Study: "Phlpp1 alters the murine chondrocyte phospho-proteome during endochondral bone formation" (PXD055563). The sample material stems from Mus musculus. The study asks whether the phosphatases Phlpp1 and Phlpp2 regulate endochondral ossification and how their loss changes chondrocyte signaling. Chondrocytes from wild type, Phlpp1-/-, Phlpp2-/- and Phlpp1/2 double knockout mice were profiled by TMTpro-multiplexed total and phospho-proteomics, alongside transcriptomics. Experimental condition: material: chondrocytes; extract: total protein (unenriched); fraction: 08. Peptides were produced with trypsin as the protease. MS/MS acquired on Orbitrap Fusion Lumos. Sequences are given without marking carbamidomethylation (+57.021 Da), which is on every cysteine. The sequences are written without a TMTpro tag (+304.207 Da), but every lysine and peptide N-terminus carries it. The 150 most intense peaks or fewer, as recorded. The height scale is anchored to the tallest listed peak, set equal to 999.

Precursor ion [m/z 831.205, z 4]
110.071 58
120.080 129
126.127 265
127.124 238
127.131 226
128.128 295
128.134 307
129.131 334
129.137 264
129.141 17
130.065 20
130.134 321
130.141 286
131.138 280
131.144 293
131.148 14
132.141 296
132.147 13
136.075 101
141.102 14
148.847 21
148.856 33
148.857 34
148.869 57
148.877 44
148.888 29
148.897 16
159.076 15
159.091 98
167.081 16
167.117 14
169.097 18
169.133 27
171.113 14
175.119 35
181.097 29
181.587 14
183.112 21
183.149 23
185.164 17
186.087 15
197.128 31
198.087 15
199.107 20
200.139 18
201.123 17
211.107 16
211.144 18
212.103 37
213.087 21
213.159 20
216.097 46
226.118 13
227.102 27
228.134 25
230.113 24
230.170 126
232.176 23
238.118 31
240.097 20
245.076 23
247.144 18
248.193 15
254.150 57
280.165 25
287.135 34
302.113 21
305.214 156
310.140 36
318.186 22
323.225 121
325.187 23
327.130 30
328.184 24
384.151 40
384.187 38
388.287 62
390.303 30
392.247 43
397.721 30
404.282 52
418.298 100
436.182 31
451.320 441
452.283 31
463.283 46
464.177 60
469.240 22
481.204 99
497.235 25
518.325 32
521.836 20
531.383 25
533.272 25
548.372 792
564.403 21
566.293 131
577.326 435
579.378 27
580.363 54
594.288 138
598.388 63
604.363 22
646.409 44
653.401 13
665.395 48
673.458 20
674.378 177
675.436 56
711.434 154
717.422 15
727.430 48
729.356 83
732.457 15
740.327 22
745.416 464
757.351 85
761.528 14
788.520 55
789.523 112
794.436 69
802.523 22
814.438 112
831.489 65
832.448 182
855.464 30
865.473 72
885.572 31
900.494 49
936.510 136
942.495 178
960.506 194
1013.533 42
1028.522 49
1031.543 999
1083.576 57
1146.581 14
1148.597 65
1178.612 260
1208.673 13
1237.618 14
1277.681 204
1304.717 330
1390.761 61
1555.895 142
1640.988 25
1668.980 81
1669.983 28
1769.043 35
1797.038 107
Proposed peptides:
1. SANPASQAFVLVDASAALPPDGNLYPK: 99%
Modifications: only the fixed ones
Formula: C138[13C]14H239N33[15N]4O45
Calculated mass: 3320.7902 Da
Measured neutral mass: 3320.791 Da
Peptide ends: one end was not made by the enzyme
Order not shown by the fragments: S6-Q7, V12-L18, P19-L24
Annotated peaks: 120.08 is imm(F), 126.13 is reporter ion, 127.12 is reporter ion, 127.13 is reporter ion, 128.13 is reporter ion, 128.13 is reporter ion, 129.13 is reporter ion, 129.14 is reporter ion, 129.14 is reporter ion, 130.13 is reporter ion, 130.14 is reporter ion, 131.14 is reporter ion, 131.14 is reporter ion, 131.15 is reporter ion, 132.14 is reporter ion, 132.15 is reporter ion, 136.08 is imm(Y), 141.10 is int. PA-CO, 159.08 is int. AS, 169.10 is int. PA, 183.15 is int. LP-CO, 185.16 is int. VL-CO, 186.09 is int. AN, 198.09 is int. SQ-H2O, 200.14 is int. NL-CO, 211.14 is int. LP, 212.10 is int. NP, 213.09 is int. PD, 213.16 is int. VL, 216.10 is int. SQ, 228.13 is int. NL, 230.11 is int. ASA, 247.14 is int. FV, 287.14 is int. ASQ, 305.21 is cleaved tag, 310.14 is int. PPD, 328.18 is int. LVD, 384.15 is int. PDGN, 384.19 is int. PASQ, 392.25 is b1, 451.32 is y1, 463.28 is b2, 481.20 is int. PPDGN, 497.24 is int. PDGNL, 548.37 is y2, 577.33 is b3, 594.29 is int. PPDGNL, 674.38 is b4, 711.43 is y3, 717.42 is a5, 745.42 is b5, 814.44 is b6-H2O, 942.50 is b7-H2O, 960.51 is b7, 1013.53 is b8-H2O, 1031.54 is b8, 1178.61 is b9, 1277.68 is b10, 1304.72 is y9, 1390.76 is b11